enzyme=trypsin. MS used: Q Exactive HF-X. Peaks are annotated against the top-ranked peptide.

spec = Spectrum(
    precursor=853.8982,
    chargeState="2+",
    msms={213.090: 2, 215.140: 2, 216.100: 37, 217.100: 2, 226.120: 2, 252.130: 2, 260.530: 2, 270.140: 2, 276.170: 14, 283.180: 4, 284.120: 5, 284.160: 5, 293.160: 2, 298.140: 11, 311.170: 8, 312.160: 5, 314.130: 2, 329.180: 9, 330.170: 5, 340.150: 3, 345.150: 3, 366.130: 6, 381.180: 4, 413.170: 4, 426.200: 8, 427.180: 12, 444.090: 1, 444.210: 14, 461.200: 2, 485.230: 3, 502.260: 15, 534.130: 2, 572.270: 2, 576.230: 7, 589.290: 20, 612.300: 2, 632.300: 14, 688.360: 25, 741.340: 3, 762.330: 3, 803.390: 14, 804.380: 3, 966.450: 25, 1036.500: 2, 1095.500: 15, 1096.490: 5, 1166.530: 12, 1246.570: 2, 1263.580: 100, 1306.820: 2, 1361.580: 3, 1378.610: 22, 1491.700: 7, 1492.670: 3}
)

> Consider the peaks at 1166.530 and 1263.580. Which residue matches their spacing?
It works out to 97.050, which fits proline (P) (residue mass 97.053).

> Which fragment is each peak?
- 215.140: internal TL
- 216.100: b2
- 276.170: y2
- 284.160: internal VSP
- 298.140: internal PAE
- 311.170: b3-H2O
- 312.160: b3-NH3
- 329.180: b3
- 426.200: b4-H2O
- 427.180: b4-NH3
- 444.210: b4
- 461.200: internal PAEY
- 485.230: y4-NH3
- 502.260: y4
- 572.270: y5-NH3
- 576.230: internal PAEYD
- 589.290: y5
- 612.300: b6
- 632.300: y11++
- 688.360: y6
- 741.340: b7
- 803.390: y7
- 966.450: y8
- 1095.500: y9
- 1166.530: y10
- 1246.570: y11-NH3
- 1263.580: y11
- 1361.580: y12-NH3
- 1378.610: y12
- 1491.700: y13

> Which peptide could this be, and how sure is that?
* NTLDPAEYDVSPETR (confidence 99%)

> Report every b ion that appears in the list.
b2, b3, b4, b6 and b7.

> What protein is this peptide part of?
NADH dehydrogenase [ubiquinone] 1 beta subcomplex subunit 4 (Ndufb4, A0A8I5ZPY8), residues 16 to 30 (shared; other genes: 1).

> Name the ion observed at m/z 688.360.
m/z 688.360 = y6; the last 6 residues (VSPETR), charge 1+.